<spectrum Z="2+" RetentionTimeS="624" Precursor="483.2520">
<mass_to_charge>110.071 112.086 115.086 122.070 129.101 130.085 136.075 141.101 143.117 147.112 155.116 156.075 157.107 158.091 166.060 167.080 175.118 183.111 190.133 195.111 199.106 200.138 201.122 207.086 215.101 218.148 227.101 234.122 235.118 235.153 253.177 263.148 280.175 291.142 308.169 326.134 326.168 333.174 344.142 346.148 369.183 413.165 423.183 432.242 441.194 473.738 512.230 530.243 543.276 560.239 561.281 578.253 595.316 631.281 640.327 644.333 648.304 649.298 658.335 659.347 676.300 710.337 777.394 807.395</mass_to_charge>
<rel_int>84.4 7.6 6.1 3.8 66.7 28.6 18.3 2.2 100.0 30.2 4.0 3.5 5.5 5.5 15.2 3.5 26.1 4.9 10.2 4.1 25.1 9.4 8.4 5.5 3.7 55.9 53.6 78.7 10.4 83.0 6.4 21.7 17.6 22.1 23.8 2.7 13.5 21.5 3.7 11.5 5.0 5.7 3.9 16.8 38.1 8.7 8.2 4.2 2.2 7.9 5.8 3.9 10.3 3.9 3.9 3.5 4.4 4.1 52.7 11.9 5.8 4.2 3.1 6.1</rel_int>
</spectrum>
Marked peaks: y1 +K 147.112, y2 +A 218.148, y3 +D 333.174, y4 +V 432.242, y5 +E 561.281, y6 +P 658.335, b2 +[Carbamidomethyl]-LH 308.169, y1-H2O 129.101, y1-NH3 130.085, y2-H2O 200.138, y2-NH3 201.122, y5-H2O 543.276, y6-H2O 640.327, a1 143.117, a2 280.175, PE-CO internal 199.106, VD internal 215.101, PE internal 227.101, HP internal 235.118, EVD-H2O internal 326.134, PEV internal 326.168, EVD internal 344.142, PEVD internal 441.194, PEVDA internal 512.230, H immonium 110.071
Sequence: [Carbamidomethyl]-LHPEVDAK, probability 0.55; else LH[Carbamidomethyl]PEVDAK, probability 0.20
The doubt is over which residue is modified.
Measured neutral mass: 964.489 Da

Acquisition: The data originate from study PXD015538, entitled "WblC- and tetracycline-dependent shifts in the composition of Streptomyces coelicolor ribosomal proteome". Derived from Streptomyces coelicolor A3(2). Sample conditions: strain: A3(2); material: 70S ribosome fraction; genotype: wild type; treatment: untreated. Digested with trypsin. MS2 spectra: HCD, acquired on Q Exactive.